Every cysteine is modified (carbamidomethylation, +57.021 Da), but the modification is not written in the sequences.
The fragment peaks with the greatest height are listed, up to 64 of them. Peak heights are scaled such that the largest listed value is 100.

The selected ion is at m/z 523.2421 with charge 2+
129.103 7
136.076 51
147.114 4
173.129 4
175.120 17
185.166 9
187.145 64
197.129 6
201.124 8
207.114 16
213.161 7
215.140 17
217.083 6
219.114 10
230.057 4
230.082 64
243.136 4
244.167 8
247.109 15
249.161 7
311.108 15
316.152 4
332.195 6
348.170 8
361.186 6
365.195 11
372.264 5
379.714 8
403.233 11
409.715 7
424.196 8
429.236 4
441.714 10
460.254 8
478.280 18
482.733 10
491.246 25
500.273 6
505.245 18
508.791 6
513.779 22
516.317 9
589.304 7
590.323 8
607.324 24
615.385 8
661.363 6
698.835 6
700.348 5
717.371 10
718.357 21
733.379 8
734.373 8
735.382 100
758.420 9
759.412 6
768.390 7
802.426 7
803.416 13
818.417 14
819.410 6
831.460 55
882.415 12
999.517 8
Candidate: YM[Oxidation]QEIW[Trp->Kynurenin]R, probable, 90%
Mods: oxidation on M2 and oxidation to kynurenine on W6; Chemical formula: C46H68N12O14S; Precursor mass error: -0.2 ppm; Explained intensity: 40%; Bonds covered: 6 of 6; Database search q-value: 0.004; From protein: Large ribosomal subunit protein eL15 (rpl-15, P91374); Position in protein: 6-12; Residues the ladder does not order: none
Fragment matches:
| m/z | ion |
|---|---|
| 175.12 | y1 |
| 365.20 | y2 |
| 478.28 | y3 |
| 607.32 | y4 |
| 735.38 | y5 |
| 882.42 | y6 |
| 441.71 | y6(2+) |
| 311.11 | b2 |
| 348.17 | y2-NH3 |
| 717.37 | y5-H2O |
| 718.36 | y5-NH3 |
| 818.42 | y6-CH4SO |
| 409.72 | y6-CH4SO(2+) |
| 247.11 | b2-CH4SO |
| 491.25 | precursor-CH4SO(2+) |
| 136.08 | Imm-Y |

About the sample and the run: The sample under study is from Caenorhabditis elegans. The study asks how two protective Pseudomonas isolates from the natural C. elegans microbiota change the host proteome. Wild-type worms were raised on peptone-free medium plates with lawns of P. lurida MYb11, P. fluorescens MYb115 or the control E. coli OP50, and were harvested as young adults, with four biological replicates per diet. Sample details: material: whole body; genotype: wild type; treatment: Pseudomonas lurida MYb11; time: 12 h post L4 (young adult); medium: peptone-free medium plates. enzyme=trypsin. Peptides were fragmented with HCD and the spectra were recorded on Orbitrap Fusion Lumos.